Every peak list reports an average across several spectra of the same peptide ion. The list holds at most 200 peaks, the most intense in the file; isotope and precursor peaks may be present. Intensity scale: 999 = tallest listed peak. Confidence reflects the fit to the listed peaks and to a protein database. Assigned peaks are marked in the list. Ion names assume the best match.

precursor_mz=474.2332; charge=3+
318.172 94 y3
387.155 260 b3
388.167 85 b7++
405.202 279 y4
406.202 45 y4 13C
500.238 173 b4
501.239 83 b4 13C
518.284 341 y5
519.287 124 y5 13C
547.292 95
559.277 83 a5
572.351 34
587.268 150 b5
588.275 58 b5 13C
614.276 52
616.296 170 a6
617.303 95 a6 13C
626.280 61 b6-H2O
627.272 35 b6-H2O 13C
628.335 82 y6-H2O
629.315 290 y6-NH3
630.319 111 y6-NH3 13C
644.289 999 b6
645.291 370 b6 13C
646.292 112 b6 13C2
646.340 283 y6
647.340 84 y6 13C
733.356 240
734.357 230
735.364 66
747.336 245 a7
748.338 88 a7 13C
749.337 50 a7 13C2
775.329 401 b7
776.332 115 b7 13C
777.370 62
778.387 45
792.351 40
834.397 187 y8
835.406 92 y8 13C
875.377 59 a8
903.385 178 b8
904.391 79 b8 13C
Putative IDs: {"RDDLSGMQLSGNK": "firm"}
PTMs: none
Intensity explained: 87%
Stretches of unproven order: R1-D3, G11-K13

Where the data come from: Organism of origin: Zea mays. Spectra were acquired by CID fragmentation.